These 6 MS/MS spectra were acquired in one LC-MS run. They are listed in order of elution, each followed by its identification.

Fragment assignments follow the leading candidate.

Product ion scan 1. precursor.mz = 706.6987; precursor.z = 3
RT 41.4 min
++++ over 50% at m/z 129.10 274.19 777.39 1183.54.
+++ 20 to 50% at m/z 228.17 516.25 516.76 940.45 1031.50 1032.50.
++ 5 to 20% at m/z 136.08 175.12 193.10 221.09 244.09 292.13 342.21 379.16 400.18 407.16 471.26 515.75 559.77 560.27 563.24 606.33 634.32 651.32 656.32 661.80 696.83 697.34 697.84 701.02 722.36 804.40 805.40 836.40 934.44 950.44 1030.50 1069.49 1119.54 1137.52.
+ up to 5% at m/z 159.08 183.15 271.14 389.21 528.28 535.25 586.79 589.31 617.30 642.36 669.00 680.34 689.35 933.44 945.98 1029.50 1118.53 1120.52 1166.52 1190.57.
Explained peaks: 175.12: y(1) +R; 651.32: y(5); 722.36: y(6) +A; 836.40: y(7) +N; 950.44: y(8) +N; 945.98: y(16)++; 669.00: y(17)+++ +N; 701.02: p-NH3+++
Best hit: INNNKEKVDINNASNFQR [probable]
Formula: C88H144N30O31 | Monoisotopic mass: 2117.0614 Da | Bonds covered: 7 of 17 | Protein's organism: Bacteroides intestinalis | Order not shown by the fragments: N3-I10, S14-Q17
Probably co-isolated: VKNEYPQYDVR, 2+, precursor 705.85. Ions: 228.17: b(2); 274.19: y(2); 342.21: b(3); 471.26: b(4); 634.32: b(5); 680.34: y(5); 777.39: y(6); 940.45: y(7); 1069.49: y(8); 1137.52: b(9); 1183.54: y(9)

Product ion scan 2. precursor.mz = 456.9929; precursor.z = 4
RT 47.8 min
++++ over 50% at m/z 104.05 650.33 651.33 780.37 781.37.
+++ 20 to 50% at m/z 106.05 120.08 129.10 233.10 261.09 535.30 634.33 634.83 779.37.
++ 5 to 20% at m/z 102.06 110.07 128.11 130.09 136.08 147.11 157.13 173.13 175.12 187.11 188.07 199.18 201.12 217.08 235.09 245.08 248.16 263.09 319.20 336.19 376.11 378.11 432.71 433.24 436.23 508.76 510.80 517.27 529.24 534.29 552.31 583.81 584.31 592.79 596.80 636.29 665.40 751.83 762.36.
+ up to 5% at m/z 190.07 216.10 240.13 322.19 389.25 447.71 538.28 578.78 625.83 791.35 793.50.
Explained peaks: 147.11: y(1) +K; 248.16: y(2) +T; 319.20: y(3) +A; 433.24: y(4) +N; 534.29: y(5) +T; 596.80: b(10)++; 129.10: y(1)-H2O; 130.09: y(1)-NH3; 102.06: Imm-E; 104.05: Imm-M; 120.08: Imm-F
Best hit: LKEMTNKFEAVTNATK [probable]
Formula: C79H133N21O26S | Monoisotopic mass: 1823.9451 Da | Bonds covered: 6 of 15 | Order not shown by the fragments: L1-A10
Probably co-isolated: MEDVNFR, 2+, precursor 455.71. Ions: 175.12: y(1); 261.09: b(2); 322.19: y(2); 376.11: b(3); 436.23: y(3); 535.30: y(4); 650.33: y(5); 779.37: y(6)

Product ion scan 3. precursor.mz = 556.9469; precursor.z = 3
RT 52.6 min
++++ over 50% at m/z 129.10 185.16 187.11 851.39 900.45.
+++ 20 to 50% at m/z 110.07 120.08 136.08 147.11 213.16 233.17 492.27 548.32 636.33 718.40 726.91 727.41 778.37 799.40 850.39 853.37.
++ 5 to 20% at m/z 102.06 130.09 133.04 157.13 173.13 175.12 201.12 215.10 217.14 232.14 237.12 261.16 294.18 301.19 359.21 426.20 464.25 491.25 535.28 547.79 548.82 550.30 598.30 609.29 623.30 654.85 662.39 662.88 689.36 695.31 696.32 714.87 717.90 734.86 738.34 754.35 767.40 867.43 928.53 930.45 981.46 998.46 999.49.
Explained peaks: 175.12: y(1) +R; 359.21: y(3) +PS; 609.29: y(5) +SY; 738.34: y(6) +E; 853.37: y(7) +D; 981.46: y(8) +K; 598.30: y(10)++ +TL; 654.85: y(11)++ +L; 734.86: y(12)++ +C[+57.0215]; 778.37: y(13)++ +S; 201.12: b(2) +LS; 173.13: a(2); 102.06: Imm-E; 133.04: Imm-C(cam); 136.08: Imm-Y
Best hit: LSC[+57.0215]LTLKDESYPSR [confident]
Formula: C71H117N19O25S | Monoisotopic mass: 1667.8189 Da | Bonds covered: 10 of 13 | Order not shown by the fragments: T5-L6, S10-Y11, P12-S13
Probably co-isolated: LVTYATYGPK, 2+, precursor 556.80. Ions: 147.11: y(1); 213.16: b(2); 301.19: y(3); 464.25: y(4); 636.33: y(6); 799.40: y(7); 900.45: y(8)

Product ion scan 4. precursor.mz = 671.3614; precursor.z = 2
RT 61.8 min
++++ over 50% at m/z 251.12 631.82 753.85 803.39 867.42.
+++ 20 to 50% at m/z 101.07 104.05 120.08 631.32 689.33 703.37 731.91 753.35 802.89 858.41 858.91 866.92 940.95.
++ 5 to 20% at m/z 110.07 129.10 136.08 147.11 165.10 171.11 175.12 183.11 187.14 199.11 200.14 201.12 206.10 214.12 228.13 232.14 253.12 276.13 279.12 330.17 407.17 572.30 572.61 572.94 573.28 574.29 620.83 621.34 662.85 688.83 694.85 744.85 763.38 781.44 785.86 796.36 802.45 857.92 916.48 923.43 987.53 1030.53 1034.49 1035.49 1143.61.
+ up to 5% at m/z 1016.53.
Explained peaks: 175.12: y(1) +R; 232.14: y(2) +G; 703.37: y(7); 916.48: y(9) +NV; 1030.53: y(10) +N; 1143.61: y(11) +I; 620.83: y(12)++ +P; 199.11: b(2) +TP; 621.34: b(6)-H2O; 171.11: a(2); 662.85: p-NH3++
Best hit: TPINNVAETLGGR [probable]
Formula: C56H96N18O20 | Monoisotopic mass: 1340.7048 Da | Bonds covered: 7 of 12 | Order not shown by the fragments: N5-V6, A7-G11

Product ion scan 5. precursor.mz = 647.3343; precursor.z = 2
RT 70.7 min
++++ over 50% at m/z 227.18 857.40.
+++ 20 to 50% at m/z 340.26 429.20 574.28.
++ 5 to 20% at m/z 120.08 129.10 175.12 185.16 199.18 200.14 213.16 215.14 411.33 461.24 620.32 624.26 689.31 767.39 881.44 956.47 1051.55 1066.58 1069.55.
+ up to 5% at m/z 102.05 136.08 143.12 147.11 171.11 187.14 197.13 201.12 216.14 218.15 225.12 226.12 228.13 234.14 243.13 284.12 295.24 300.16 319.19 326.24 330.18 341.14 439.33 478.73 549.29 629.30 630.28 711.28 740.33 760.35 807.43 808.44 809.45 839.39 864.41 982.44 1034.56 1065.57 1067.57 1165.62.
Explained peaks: 147.11: y(1) +K; 218.15: y(2) +A; 319.19: y(3) +T; 549.29: y(5) +TE; 620.32: y(6) +A; 767.39: y(7) +F; 881.44: y(8) +N; 1051.55: y(10) +GL; 243.13: b(2) +EL; 300.16: b(3) +G; 129.10: y(1)-H2O; 200.14: y(2)-H2O; 201.12: y(2)-NH3; 864.41: y(8)-NH3; 225.12: b(2)-H2O; 102.05: a(1); 215.14: a(2); 120.08: Imm-F
Best hit: ELGLNFATETAK [probable]
Formula: C57H92N14O20 | Monoisotopic mass: 1292.6612 Da | Bonds covered: 9 of 11 | Order not shown by the fragments: E1-L2, T8-E9

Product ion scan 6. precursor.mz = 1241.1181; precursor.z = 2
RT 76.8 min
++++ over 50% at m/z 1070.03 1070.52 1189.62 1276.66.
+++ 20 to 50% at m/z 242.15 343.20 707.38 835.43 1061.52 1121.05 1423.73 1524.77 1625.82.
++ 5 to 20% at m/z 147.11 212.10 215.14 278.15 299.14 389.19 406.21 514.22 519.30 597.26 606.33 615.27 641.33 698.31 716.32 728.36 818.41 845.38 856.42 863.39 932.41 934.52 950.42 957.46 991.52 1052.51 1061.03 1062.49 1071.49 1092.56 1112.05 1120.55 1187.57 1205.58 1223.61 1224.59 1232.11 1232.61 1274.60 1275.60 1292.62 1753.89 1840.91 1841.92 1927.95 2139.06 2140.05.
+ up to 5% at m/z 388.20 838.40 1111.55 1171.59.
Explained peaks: 147.11: y(1) +K; 278.15: y(2) +M; 406.21: y(3) +Q; 519.30: y(4) +L; 606.33: y(5) +S; 707.38: y(6) +T; 835.43: y(7) +Q; 991.52: y(9) +GV; 1092.56: y(10) +T; 1189.62: y(11) +P; 1276.66: y(12) +S; 1423.73: y(13) +F; 1524.77: y(14) +T; 1625.82: y(15) +T; 1753.89: y(16) +Q; 1840.91: y(17) +S; 1927.95: y(18) +S; 2139.06: y(20) +PN; 1070.03: y(20)++; 1120.55: y(21)++ +T; 242.15: b(3) +GAI; 343.20: b(4) +T; 641.33: b(7) +PNS; 728.36: b(8) +S; 856.42: b(9) +Q; 957.46: b(10) +T; 1205.58: b(12) +TF; 1292.62: b(13) +S; 388.20: y(3)-H2O; 389.19: y(3)-NH3; 818.41: y(7)-NH3; 1061.52: y(20)-NH3++; 1111.55: y(21)-H2O++; 838.40: b(9)-H2O; 1187.57: b(12)-H2O; 1274.60: b(13)-H2O; 1232.11: p-H2O++; 1232.61: p-NH3++; 212.10: internal-PN; 215.14: internal-IT; 299.14: internal-PNS; 514.22: internal-PNSSQ; 615.27: internal-PNSSQT; 1112.05: y(21)-H2O++ 13C; 1121.05: y(21)++ 13C; 1275.60: b(13)-H2O 13C; 1841.92: y(17) 13C; 2140.05: y(20) 13C
Best hit: GAITPNSSQTTFSPTGVQTSLQMK [confident]
Formula: C105H173N29O38S | Monoisotopic mass: 2480.2217 Da | Bonds covered: 19 of 23 | Order not shown by the fragments: G1-I3, P5-N6, G16-V17

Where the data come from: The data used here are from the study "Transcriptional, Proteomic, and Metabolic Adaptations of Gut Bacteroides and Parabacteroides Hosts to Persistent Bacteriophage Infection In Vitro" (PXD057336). Protein cleavage by trypsin. Acquired on Orbitrap Exploris 480 with HCD.